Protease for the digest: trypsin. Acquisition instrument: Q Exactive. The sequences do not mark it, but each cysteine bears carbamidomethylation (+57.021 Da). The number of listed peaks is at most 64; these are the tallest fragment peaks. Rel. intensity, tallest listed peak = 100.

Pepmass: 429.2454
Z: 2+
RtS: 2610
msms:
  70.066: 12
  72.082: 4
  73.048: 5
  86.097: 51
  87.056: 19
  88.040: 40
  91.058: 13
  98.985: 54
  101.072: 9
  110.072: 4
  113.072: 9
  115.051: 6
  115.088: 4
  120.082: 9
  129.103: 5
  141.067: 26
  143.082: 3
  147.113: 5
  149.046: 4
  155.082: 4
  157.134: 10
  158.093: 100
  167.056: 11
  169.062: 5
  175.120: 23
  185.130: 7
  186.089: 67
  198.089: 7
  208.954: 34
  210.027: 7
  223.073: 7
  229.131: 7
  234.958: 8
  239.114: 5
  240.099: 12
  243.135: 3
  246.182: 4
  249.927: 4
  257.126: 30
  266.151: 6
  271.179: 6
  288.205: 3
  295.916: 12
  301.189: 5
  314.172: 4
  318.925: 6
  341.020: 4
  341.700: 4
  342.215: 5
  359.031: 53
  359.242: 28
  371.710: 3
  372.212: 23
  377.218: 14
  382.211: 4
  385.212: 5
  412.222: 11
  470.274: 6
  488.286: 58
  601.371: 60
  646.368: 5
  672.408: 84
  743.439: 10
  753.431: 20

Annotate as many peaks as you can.
175.120 -> y1 +R | 288.205 -> y2 +I | 359.242 -> y3 +A | 488.286 -> y4 +E | 601.371 -> y5 +I | 301.189 -> y5 2+ | 672.408 -> y6 +A | 743.439 -> y7 +A | 186.089 -> b2 +NA | 257.126 -> b3 +A | 271.179 -> y2-NH3 | 342.215 -> y3-NH3 | 470.274 -> y4-H2O | 169.062 -> b2-NH3 | 239.114 -> b3-H2O | 240.099 -> b3-NH3 | 87.056 -> a1 | 158.093 -> a2 | 229.131 -> a3 | 115.088 -> internal-AA-CO | 143.082 -> internal-AA | 157.134 -> internal-AI-CO | 185.130 -> internal-AI | 243.135 -> internal-IE | 314.172 -> internal-AIE | 385.212 -> internal-AAIE | 86.097 -> L/I immonium

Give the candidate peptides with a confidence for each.
NAAIEAIR
Chance of being right: 99%